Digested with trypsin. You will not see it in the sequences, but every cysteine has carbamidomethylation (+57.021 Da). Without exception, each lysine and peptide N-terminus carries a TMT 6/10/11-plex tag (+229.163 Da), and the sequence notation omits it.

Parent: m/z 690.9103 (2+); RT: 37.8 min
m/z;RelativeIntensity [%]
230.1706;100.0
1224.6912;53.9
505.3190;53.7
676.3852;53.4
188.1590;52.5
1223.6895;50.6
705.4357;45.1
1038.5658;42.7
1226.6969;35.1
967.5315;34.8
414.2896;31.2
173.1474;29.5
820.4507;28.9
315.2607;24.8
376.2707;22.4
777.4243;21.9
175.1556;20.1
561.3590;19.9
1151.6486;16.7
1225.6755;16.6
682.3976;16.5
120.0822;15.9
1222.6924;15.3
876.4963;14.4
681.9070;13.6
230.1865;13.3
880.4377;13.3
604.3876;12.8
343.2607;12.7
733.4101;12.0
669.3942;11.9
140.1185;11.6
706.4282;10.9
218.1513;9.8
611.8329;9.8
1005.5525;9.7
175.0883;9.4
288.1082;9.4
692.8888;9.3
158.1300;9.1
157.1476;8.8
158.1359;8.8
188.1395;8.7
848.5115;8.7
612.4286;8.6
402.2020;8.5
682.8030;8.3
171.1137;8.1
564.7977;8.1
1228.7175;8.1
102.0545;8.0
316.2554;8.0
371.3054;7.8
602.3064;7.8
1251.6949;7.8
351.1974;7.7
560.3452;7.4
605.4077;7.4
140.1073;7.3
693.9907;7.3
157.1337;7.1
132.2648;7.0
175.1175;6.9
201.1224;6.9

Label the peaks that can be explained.
376.2707 y1 +K | 505.3190 y2 +E | 604.3876 y3 +V | 705.4357 y4 +T | 820.4507 y5 +D | 967.5315 y6 +F | 1038.5658 y7 +A | 343.2607 b1 +L | 414.2896 b2 +A | 561.3590 b3 +F | 676.3852 b4 +D | 777.4243 b5 +T | 876.4963 b6 +V | 1005.5525 b7 +E | 315.2607 a1 | 848.5115 a6 | 681.9070 precursor-H2O^2 | 682.3976 precursor-NH3^2 | 201.1224 int(TV) | 102.0545 E immonium | 120.0822 F immonium | 230.1706 intact tag

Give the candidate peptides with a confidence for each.
LAFDTVEK [near certain]